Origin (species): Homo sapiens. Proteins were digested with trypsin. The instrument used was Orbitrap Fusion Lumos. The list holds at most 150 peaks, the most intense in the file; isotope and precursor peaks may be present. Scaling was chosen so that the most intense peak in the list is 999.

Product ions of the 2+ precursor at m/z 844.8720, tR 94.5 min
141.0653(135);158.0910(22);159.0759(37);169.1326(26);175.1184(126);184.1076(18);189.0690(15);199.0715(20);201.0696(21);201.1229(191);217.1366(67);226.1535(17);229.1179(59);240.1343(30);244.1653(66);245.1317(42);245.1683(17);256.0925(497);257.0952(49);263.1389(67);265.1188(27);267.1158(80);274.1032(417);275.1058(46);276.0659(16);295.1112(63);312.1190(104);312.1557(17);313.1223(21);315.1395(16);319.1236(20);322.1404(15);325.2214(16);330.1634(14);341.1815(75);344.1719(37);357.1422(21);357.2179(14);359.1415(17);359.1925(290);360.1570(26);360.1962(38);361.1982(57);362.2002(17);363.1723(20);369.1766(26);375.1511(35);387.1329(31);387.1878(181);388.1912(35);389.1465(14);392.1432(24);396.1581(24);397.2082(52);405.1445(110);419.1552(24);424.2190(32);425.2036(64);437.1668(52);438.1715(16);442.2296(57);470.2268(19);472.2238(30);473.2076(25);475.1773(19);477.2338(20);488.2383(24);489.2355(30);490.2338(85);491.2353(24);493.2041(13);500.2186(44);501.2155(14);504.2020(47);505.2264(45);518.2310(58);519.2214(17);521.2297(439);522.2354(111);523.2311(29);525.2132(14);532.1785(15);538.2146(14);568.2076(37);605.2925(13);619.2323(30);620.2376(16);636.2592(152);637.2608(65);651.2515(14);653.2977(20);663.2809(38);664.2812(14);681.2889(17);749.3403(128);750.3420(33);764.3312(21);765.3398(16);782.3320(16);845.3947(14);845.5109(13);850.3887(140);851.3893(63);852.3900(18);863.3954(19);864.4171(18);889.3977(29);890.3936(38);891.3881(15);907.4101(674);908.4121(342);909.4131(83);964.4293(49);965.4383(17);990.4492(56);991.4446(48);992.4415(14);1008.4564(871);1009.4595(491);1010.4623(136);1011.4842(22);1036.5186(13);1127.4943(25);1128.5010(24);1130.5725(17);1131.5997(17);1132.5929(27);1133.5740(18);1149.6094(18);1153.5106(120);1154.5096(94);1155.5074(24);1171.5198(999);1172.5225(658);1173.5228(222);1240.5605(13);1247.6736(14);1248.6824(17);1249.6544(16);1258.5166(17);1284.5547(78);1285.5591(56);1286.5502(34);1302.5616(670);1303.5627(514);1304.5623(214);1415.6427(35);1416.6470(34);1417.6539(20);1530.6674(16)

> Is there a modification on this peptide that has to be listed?
Reportable modification: yes; carbamidomethylation on C12.

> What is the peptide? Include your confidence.
GTDIMYTGTLDC[Carbamidomethyl]WR, probability 99%

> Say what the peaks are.
175.1184 y1, 361.1982 y2, 521.2297 y3, 636.2592 y4, 749.3403 y5, 850.3887 y6, 907.4101 y7, 1008.4564 y8, 1171.5198 y9, 1302.5616 y10, 1415.6427 y11, 1530.6674 y12, 159.0759 b2, 274.1032 b3, 387.1878 b4, 518.2310 b5, 681.2889 b6, 782.3320 b7, 158.0910 y1-NH3, 344.1719 y2-NH3, 504.2020 y3-NH3, 619.2323 y4-NH3, 889.3977 y7-H2O, 990.4492 y8-H2O, 1153.5106 y9-H2O, 1284.5547 y10-H2O, 141.0653 b2-H2O, 256.0925 b3-H2O, 369.1766 b4-H2O, 500.2186 b5-H2O, 663.2809 b6-H2O, 764.3312 b7-H2O, 359.1925 a4, 490.2338 a5, 653.2977 a6, 201.1229 internal-DI-CO, 217.1366 internal-IM-CO, 229.1179 internal-DI, 245.1317 internal-IM, 265.1188 internal-YT, 267.1158 internal-MY-CO, 276.0659 internal-DC[Carbamidomethyl], 295.1112 internal-MY, 312.1557 internal-TDI-H2O, 322.1404 internal-YTG, 330.1634 internal-TDI, 360.1570 internal-DIM, 389.1465 internal-LDC[Carbamidomethyl], 396.1581 internal-MYT, 257.0952 b3-H2O isotope, 275.1058 b3 isotope, 360.1962 a4 isotope, 362.2002 y2 isotope, 388.1912 b4 isotope, 491.2353 a5 isotope, 522.2354 y3 isotope, 620.2376 y4-NH3 isotope, 637.2608 y4 isotope, 664.2812 b6-H2O isotope, 750.3420 y5 isotope, 765.3398 b7-H2O isotope, 851.3893 y6 isotope, 852.3900 y6 2nd isotope, 908.4121 y7 isotope, 909.4131 y7 2nd isotope, 991.4446 y8-H2O isotope, 992.4415 y8-H2O 2nd isotope, 1009.4595 y8 isotope, 1010.4623 y8 2nd isotope, 1154.5096 y9-H2O isotope, 1155.5074 y9-H2O 2nd isotope, 1172.5225 y9 isotope, 1173.5228 y9 2nd isotope, 1285.5591 y10-H2O isotope, 1303.5627 y10 isotope, 1304.5623 y10 2nd isotope, 1416.6470 y11 isotope, 1417.6539 y11 2nd isotope

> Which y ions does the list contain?
y1, y2, y3, y4, y5, y6, y7, y8, y9, y10, y11 and y12.